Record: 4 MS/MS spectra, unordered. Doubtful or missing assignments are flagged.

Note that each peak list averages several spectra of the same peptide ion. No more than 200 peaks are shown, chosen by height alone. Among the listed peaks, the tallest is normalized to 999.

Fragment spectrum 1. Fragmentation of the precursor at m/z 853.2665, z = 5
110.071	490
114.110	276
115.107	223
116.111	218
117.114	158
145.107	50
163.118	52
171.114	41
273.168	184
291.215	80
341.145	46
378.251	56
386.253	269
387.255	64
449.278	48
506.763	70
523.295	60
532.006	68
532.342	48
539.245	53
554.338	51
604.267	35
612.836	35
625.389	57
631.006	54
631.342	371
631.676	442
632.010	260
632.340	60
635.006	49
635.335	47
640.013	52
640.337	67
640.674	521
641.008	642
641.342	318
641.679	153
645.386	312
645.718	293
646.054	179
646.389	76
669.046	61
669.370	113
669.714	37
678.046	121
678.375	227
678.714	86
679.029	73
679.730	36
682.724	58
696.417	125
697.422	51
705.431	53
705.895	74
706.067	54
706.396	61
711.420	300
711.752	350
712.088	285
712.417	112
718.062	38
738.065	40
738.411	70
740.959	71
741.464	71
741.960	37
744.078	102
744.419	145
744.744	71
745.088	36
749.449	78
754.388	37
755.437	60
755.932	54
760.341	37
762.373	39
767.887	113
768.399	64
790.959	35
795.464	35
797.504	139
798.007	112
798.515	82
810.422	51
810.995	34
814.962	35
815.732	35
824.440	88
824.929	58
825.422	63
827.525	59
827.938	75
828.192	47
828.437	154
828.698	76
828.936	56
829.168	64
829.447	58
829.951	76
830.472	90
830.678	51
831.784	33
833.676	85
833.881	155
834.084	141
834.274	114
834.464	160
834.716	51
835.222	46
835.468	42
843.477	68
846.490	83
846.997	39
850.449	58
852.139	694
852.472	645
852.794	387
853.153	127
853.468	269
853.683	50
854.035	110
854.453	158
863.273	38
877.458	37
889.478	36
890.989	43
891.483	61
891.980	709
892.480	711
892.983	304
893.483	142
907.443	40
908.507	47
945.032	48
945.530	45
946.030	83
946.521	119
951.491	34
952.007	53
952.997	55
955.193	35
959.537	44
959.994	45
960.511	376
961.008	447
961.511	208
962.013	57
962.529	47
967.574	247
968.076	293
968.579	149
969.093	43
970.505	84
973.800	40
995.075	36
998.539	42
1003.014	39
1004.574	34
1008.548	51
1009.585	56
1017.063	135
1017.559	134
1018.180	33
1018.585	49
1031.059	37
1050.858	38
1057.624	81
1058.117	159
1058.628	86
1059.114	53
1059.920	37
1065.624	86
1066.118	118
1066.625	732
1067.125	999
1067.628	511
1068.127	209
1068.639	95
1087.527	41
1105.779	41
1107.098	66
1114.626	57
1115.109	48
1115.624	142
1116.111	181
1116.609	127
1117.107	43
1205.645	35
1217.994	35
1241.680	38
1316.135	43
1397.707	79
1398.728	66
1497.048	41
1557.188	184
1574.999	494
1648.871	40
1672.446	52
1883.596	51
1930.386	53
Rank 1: [+144.1021]-QLPAAAPDK[+144.1021]TEVTGDHIPTPQDLPQRK[+144.1021]PS[+79.9663]LVASK[+144.1021] (80%); [+144.1021]-QLPAAAPDK[+144.1021]TEVTGDHIPTPQDLPQRK[+144.1021]PSLVAS[+79.9663]K[+144.1021] (15%)
From protein: cAMP-regulated phosphoprotein 19 (Arpp19, P56212)
Species: Mus musculus
Interpreted peaks (first sequence): y17-H3PO4 2+ isotope = 1067.125, y17-H3PO4 2+ = 1066.625, b15 2+ isotope = 892.480, b15 2+ = 891.980, b16 3+ isotope = 641.008, b16 3+ = 640.674, y17-H3PO4 2+ 2nd isotope = 1067.628, immonium H = 110.071, b16 2+ isotope = 961.008, b16 2+ = 960.511, b16 3+ 2nd isotope = 641.342, b15 2+ 2nd isotope = 892.983, y15-H3PO4 2+ isotope = 968.076, reporter ion = 114.110, b2 = 386.253, y15-H3PO4 2+ = 967.574, b17 3+ = 678.375, reporter ion = 115.107, reporter ion = 116.111, y17-H3PO4 2+ 3rd isotope = 1068.127, b16 2+ 2nd isotope = 961.511, b1 = 273.168, b19 2+ = 1116.111, b14 2+ = 834.464, y16-H2O 2+ = 1058.117, reporter ion = 117.114, precursor-H3PO4 5+ isotope = 833.881, y6 = 828.437, b16 3+ 3rd isotope = 641.679, y15-H3PO4 2+ 2nd isotope = 968.579, y17 3+ isotope = 744.419, b15 2+ 3rd isotope = 893.483, y17 2+ = 1115.624, precursor-H3PO4 5+ 2nd isotope = 834.084, y12-H3PO4 2+ = 797.504, b17 2+ = 1017.063, b17 2+ isotope = 1017.559, b19 2+ isotope = 1116.609, b6 = 696.417, y15 3+ = 678.046, precursor-H3PO4 5+ 3rd isotope = 834.274, y12-H3PO4 2+ isotope = 798.007, y17 3+ = 744.078, y16-H2O 2+ isotope = 1058.628, b17 3+ isotope = 678.714, precursor-H3PO4 5+ = 833.676, b25 3+ = 970.505, y12 2+ = 846.490, y12-H3PO4 2+ 2nd isotope = 798.515, y1 = 291.215, b11 2+ = 705.895, y17 3+ 2nd isotope = 744.744, y11-H3PO4 2+ isotope = 741.464, y11-H3PO4 2+ = 740.959, b19-H2O 2+ = 1107.098, b2 isotope = 387.255, b11 2+ isotope = 706.396, b8-NH3 = 891.483, b12 2+ = 755.437, y7-H3PO4 = 827.525, b16 2+ 3rd isotope = 962.013, b5 = 625.389, y2 = 378.251, b12 2+ isotope = 755.932, y16-H2O 2+ 2nd isotope = 1059.114, b16-NH3 2+ = 952.007, int. PTPQD = 539.245, b6 isotope = 697.422, b4 = 554.338, y6-H2O = 810.422, b17-NH3 2+ = 1008.548, whole tag = 145.107, y3 = 449.278, b8 = 908.507, int. PQD = 341.145, y14-NH3 2+ = 959.537, b19 2+ 2nd isotope = 1117.107, y15-H3PO4 2+ 3rd isotope = 969.093, int. VA = 171.114, y12 2+ isotope = 846.997, y11-H3PO4 2+ 2nd isotope = 741.960, y17 3+ 3rd isotope = 745.088, y23 3+ = 951.491

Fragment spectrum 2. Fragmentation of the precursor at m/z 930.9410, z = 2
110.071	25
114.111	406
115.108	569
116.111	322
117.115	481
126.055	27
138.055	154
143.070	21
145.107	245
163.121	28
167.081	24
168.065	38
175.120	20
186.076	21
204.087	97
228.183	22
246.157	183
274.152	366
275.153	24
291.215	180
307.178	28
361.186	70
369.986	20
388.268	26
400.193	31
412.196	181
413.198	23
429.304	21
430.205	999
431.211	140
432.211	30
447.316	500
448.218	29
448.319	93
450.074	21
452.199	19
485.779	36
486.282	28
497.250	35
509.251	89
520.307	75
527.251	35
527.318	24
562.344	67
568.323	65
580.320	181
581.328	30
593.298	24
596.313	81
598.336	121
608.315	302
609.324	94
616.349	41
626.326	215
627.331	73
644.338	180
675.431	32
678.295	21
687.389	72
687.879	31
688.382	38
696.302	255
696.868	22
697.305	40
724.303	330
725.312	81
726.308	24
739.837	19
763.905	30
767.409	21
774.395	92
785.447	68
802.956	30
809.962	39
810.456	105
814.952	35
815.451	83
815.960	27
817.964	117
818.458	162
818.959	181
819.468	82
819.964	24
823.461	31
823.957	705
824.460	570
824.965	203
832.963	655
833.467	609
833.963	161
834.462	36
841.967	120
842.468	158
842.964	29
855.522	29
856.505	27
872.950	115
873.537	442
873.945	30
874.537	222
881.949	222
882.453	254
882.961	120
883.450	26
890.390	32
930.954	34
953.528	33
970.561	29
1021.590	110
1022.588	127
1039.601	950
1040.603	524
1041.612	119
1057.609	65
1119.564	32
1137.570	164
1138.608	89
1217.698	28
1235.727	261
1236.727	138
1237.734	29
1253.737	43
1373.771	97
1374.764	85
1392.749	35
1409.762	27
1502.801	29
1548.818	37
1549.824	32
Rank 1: [+144.1021]-ESS[+79.9663]PVPS[+79.9663]PTLDRK[+144.1021] (99%)
Intensity explained: 55%
From protein: Spectrin beta chain, non-erythrocytic 1 (Sptbn1, Q62261)
Species: Mus musculus
Order not shown by the fragments: S3-V5, P6-S7, P8-T9
Interpreted peaks: b3-H3PO4 = 430.205, y8-H3PO4 = 1039.601, reporter ion = 115.108, y8-H3PO4 isotope = 1040.603, y2 = 447.316, reporter ion = 117.115, y6 = 873.537, reporter ion = 114.111, b1 = 274.152, b5 = 724.303, reporter ion = 116.111, y10-H3PO4 = 1235.727, a5 = 696.302, precursor-H3PO4 2+ isotope = 882.453, whole tag = 145.107, y6 isotope = 874.537, precursor-H3PO4 2+ = 881.949, b5-H3PO4 = 626.326, a1 = 246.157, y1 = 291.215, y8 = 1137.570, b3-H3PO4 isotope = 431.211, y10-H3PO4 isotope = 1236.727, precursor-H3PO4 2+ 2nd isotope = 882.961, y8-H3PO4 2nd isotope = 1041.612, y2 isotope = 448.319, b5 isotope = 725.312, y8-H3PO4 2+ = 520.307, b5-H3PO4 isotope = 627.331, b2 = 361.186, y3 = 562.344, a5 isotope = 697.305, precursor 2+ = 930.954, y8-H2O = 1119.564, y4 = 675.431, b3-H3PO4 2nd isotope = 432.211, y10-H3PO4 2nd isotope = 1237.734, y6-H2O = 855.522, y6-NH3 = 856.505, precursor-H3PO4 2+ 3rd isotope = 883.450, b5 2nd isotope = 726.308, b1 isotope = 275.153, y2-H2O = 429.304

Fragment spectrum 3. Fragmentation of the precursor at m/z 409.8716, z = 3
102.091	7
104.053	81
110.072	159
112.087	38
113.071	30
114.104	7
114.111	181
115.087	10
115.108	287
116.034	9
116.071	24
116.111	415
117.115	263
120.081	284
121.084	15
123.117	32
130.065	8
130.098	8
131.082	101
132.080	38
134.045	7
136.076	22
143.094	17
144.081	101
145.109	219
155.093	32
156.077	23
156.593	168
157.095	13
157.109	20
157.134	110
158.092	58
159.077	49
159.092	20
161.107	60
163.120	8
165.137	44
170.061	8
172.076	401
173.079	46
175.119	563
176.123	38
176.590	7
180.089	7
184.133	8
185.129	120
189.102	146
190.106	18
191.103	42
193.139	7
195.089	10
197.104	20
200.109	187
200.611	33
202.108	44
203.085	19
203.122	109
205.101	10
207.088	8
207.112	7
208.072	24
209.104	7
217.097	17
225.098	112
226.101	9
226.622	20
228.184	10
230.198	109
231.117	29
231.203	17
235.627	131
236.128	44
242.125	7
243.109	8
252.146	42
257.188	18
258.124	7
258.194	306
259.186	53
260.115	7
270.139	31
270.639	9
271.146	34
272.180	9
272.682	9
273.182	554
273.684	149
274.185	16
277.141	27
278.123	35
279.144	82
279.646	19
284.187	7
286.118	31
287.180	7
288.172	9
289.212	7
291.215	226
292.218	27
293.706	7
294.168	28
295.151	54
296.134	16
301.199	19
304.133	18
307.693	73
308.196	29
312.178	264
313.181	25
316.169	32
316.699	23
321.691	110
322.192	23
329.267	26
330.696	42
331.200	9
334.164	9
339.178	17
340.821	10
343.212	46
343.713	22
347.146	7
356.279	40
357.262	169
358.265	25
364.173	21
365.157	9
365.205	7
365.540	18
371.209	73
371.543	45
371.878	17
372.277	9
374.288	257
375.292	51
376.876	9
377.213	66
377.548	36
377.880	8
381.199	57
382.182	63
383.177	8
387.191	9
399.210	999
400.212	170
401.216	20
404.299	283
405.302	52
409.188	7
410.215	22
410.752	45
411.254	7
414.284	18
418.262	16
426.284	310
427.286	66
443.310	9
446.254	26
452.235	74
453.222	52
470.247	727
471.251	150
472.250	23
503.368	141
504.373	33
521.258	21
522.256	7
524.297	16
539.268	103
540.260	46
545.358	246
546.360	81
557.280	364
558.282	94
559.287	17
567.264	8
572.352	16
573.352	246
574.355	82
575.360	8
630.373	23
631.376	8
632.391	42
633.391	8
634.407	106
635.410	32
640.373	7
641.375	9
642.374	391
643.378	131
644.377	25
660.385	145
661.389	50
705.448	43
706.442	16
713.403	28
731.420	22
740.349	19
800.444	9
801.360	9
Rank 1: [+144.1021]-LVS[+79.9663]FSASHR (99%)
Intensity explained: 59%
From protein: 6-pyruvoyl tetrahydrobiopterin synthase (Pts, Q9R1Z7)
Species: Mus musculus
Order not shown by the fragments: S3-F4
Interpreted peaks: y3 = 399.210, y4 = 470.247, y1 = 175.119, reporter ion = 116.111, y5 = 557.280, b3-H3PO4 = 426.284, b1 = 258.194, reporter ion = 115.108, immonium F = 120.081, y2 = 312.178, reporter ion = 117.115, b4-H3PO4 = 573.352, whole tag = 145.109, y3 2+ = 200.109, reporter ion = 114.111, y3 isotope = 400.212, b2 = 357.262, y2 2+ = 156.593, immonium H = 110.072, y4 isotope = 471.251, b5-H3PO4 = 660.385, y4 2+ = 235.627, int. SH = 225.098, a1 = 230.198, y5-H2O = 539.268, int. SA-CO = 131.082, y5 isotope = 558.282, y5 2+ = 279.144, b4-H3PO4 isotope = 574.355, y4-H2O = 452.235, b3-H3PO4 isotope = 427.286, precursor-H3PO4 3+ = 377.213, y3-NH3 = 382.182, y1-NH3 = 158.092, y3-H2O = 381.199, y2-NH3 = 295.151, y4-NH3 = 453.222, b5-H3PO4 isotope = 661.389, int. SA = 159.077, y4 2+ isotope = 236.128, y3-H2O 2+ = 191.103, immonium R-NH3 = 112.087, y1 isotope = 176.123, precursor-H3PO4 3+ isotope = 377.548, int. ASH-H2O = 278.123, y3 2+ isotope = 200.611, y5-H2O 2+ = 270.139, y2-H2O = 294.168, a2 = 329.267, y2 isotope = 313.181, b2 isotope = 358.265, y4 2nd isotope = 472.250, b6-H3PO4 = 731.420, int. SH-CO = 197.104, y4-H2O 2+ = 226.622, y3 2nd isotope = 401.216, y1-H2O = 157.109, b5-H2O = 740.349, y5 2+ isotope = 279.646, a1 isotope = 231.203, y5 2nd isotope = 559.287, int. ASH = 296.134, immonium F isotope = 121.084, y2 2+ isotope = 157.095, int. SH isotope = 226.101, y7-H3PO4 2+ = 387.191, y5-H2O 2+ isotope = 270.639, b4-H3PO4 2nd isotope = 575.360, int. SH-H2O = 207.088, precursor-H3PO4 3+ 2nd isotope = 377.880, reporter ion = 114.104

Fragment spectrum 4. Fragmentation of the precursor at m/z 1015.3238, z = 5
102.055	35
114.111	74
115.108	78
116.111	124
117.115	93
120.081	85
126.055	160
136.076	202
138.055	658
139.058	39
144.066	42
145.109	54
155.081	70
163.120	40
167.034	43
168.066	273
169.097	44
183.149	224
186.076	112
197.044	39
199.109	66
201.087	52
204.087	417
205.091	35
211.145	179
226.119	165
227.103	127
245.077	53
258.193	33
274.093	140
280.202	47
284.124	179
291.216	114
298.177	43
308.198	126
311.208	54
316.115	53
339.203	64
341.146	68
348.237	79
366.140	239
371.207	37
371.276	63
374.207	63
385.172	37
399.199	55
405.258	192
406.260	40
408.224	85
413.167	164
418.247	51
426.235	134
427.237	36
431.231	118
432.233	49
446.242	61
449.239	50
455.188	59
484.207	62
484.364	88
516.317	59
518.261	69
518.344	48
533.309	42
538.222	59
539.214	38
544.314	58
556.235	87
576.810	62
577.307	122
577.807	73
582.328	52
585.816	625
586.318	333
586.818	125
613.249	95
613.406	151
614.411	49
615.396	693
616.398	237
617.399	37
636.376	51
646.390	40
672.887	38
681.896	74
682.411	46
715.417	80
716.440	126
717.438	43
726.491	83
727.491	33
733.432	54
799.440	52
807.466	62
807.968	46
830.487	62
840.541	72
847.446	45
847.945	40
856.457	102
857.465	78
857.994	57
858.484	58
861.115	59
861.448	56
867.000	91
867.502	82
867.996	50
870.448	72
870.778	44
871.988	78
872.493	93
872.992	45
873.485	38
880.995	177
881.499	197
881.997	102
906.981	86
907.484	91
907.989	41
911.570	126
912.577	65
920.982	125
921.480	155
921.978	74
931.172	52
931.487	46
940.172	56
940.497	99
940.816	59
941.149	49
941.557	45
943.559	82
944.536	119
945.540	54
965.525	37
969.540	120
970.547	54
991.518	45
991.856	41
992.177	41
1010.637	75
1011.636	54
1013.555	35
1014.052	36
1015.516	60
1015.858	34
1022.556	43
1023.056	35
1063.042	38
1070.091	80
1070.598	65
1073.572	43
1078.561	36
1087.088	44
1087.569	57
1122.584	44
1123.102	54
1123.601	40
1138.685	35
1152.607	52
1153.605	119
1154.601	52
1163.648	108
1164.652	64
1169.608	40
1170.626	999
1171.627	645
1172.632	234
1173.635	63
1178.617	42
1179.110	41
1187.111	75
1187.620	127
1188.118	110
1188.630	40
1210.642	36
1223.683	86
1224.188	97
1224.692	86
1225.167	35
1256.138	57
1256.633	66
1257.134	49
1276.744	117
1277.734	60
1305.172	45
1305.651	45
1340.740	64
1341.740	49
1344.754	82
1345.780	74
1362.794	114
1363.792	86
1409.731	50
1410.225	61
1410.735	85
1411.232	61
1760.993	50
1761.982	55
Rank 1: [+144.1021]-LLLELNAVQHSPPGFPADEAESS[+79.9663]PPLPGALSPLYGIPENNTPLGGK[+144.1021] (50%); [+144.1021]-LLLELNAVQHSPPGFPADEAESSPPLPGALS[+79.9663]PLYGIPENNTPLGGK[+144.1021] (25%); [+144.1021]-LLLELNAVQHSPPGFPADEAES[+79.9663]SPPLPGALSPLYGIPENNTPLGGK[+144.1021] (10%)
From protein: Paxillin (Pxn, Q8VI36)
Species: Mus musculus
Interpreted peaks (first sequence): y10 = 1170.626, y5 = 615.396, y10 isotope = 1171.627, y10 2+ = 585.816, y10 2+ isotope = 586.318, y5 isotope = 616.398, y10 2nd isotope = 1172.632, int. PL-CO = 183.149, immonium Y = 136.076, b15 2+ isotope = 881.499, y3 = 405.258, int. PL = 211.145, int. PAD = 284.124, b15 2+ = 880.995, int. PGA = 226.119, int. PADE = 413.167, b4 = 613.406, int. NTPL = 426.235, b21 2+ isotope = 1187.620, int. PE = 227.103, y6 = 716.440, b7 = 911.570, y5 2+ = 308.198, y10 2+ 2nd isotope = 586.818, reporter ion = 116.111, y10-NH3 2+ = 577.307, y8 = 944.536, y10-NH3 = 1153.605, int. PLYG = 431.231, y1 = 291.216, b11 = 1362.794, b21 2+ 2nd isotope = 1188.118, b15 2+ 2nd isotope = 881.997, y23 2+ isotope = 1224.188, int. PADEAE = 613.249, reporter ion = 117.115, b15-NH3 2+ = 872.493, b3 = 484.364, int. PENNT = 556.235, b11 isotope = 1363.792, y23 2+ = 1223.683, y23 2+ 2nd isotope = 1224.692, immonium F = 120.081, b5 = 726.491, b11-H2O = 1344.754, y20 2+ = 1070.091, y2 = 348.237, reporter ion = 115.108, b15-H2O 2+ = 871.988, b21 2+ = 1187.111, b8 = 1010.637, b11 2+ = 681.896, b11-NH3 = 1345.780, reporter ion = 114.111, y10-NH3 2+ isotope = 577.807, b6 = 840.541, int. PG = 155.081, int. PEN = 341.146, int. TP = 199.109, b7 isotope = 912.577, y20 2+ isotope = 1070.598, int. LPGA = 339.203, y12 = 1340.740, y10 3rd isotope = 1173.635, b2 = 371.276, int. PLY = 374.207, y7 = 830.487, y10-H2O 2+ = 576.810, b14 2+ = 807.466, int. PADEA = 484.207, int. PENN = 455.188, int. PLYGI = 544.314, b15 isotope = 1761.982, int. PPGF = 399.199, b20 2+ isotope = 1123.102, b8 isotope = 1011.636, y8 isotope = 945.540, whole tag = 145.109, int. ADE = 316.115, int. DE = 245.077, int. EA = 201.087, y10-NH3 isotope = 1154.601, y10-H2O = 1152.607, b15 = 1760.993, b4 isotope = 614.411, y12 isotope = 1341.740, int. PLYG isotope = 432.233, y4 = 518.344, b14 2+ isotope = 807.968, b15-NH3 2+ isotope = 872.992, int. PA = 169.097, b20 2+ = 1122.584, b19 2+ = 1087.088, y6 isotope = 717.438, b18 2+ = 1022.556, y9 = 1073.572, int. LSP = 298.177, b21-NH3 2+ = 1178.617, int. PPLPGA = 533.309, b21-NH3 2+ isotope = 1179.110, b20 2+ 2nd isotope = 1123.601, b21 2+ 3rd isotope = 1188.630, y3 isotope = 406.260, b15-NH3 2+ 2nd isotope = 873.485, b11-H2O 2+ = 672.887, y5 2nd isotope = 617.399, int. NTPL isotope = 427.237, b19-NH3 2+ = 1078.561, b18-H2O 2+ isotope = 1014.052, b18-H2O 2+ = 1013.555, immonium E = 102.055, b9 = 1138.685, b18 2+ isotope = 1023.056, b1 = 258.193, b5 isotope = 727.491

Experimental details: Taxon: Mus musculus. Fragmentation was done with HCD.